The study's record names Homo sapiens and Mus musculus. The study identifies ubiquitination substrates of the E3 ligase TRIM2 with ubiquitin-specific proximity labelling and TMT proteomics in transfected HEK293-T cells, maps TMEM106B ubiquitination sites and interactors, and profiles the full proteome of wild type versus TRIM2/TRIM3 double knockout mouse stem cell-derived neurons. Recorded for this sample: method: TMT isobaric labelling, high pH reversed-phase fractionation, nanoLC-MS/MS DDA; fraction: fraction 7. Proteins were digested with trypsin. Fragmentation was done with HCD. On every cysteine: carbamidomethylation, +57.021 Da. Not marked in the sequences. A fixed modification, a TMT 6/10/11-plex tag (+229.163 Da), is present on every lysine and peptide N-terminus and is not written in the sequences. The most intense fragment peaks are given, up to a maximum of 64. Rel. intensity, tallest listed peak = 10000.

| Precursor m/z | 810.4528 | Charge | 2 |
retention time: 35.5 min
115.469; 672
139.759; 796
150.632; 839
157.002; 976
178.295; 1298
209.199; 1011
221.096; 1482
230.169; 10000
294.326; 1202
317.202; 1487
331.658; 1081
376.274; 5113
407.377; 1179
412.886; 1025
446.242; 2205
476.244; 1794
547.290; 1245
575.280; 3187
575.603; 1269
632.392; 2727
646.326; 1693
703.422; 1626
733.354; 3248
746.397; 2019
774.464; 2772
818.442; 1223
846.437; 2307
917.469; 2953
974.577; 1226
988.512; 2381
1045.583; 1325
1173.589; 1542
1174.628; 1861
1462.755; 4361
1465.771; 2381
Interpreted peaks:
376.274,y1
632.392,y4
703.422,y5
774.464,y6
974.577,y8
317.202,b1
446.242,b2
575.280,b3
646.326,b4
733.354,b5
846.437,b6
917.469,b7
988.512,b8
1173.589,b10
547.290,a3
818.442,a6
230.169,cleaved tag
Top hit: SEEASLAAGQAK (prob. 99%)
Modifications: only the fixed ones | Calculated mass: 1618.8932 Da | Precursor error: -1.3 ppm | Share of listed intensity explained: 64% | Protein: High affinity cationic amino acid transporter 1 (Slc7a1, Q09143) | Position in protein: 601-612 | Species: Mus musculus